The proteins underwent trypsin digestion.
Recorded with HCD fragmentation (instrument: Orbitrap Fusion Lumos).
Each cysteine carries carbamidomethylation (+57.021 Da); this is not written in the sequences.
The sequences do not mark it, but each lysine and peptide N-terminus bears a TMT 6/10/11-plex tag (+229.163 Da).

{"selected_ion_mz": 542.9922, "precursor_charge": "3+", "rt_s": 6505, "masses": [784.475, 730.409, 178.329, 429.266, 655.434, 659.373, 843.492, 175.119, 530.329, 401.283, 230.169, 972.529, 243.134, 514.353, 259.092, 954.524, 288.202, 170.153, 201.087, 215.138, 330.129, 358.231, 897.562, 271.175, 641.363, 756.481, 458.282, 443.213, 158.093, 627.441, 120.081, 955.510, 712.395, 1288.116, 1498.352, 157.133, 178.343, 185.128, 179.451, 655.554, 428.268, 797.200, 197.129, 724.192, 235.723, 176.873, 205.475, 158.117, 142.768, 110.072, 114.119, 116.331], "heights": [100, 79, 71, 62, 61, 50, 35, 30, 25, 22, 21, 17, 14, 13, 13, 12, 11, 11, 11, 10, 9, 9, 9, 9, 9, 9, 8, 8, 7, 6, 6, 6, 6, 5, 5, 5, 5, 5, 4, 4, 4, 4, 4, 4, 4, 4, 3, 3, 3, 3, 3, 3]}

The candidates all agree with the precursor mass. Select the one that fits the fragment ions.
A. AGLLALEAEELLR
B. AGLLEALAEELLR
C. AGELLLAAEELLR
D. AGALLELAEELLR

Selected: D, AGALLELAEELLR. Series b and y, matched ions: 10 for A, 10 for B, 8 for C and 13 for D.

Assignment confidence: 0.99
Peak assignments:
157.133	int AL-CO
158.093	y1-NH3
175.119	y1
185.128	int AL
201.087	int AE
215.138	int LE-CO
230.169	tag ion
243.134	int LE
259.092	int EE
271.175	y2-NH3
288.202	y2
330.129	int AEE
358.231	b2
401.283	y3
429.266	b3
443.213	int ELAE
530.329	y4
627.441	a5
641.363	y5-H2O
655.434	b5
659.373	y5
712.395	y6-H2O
730.409	y6
756.481	a6
784.475	b6
843.492	y7
897.562	b7
954.524	y8-H2O
955.510	y8-NH3
972.529	y8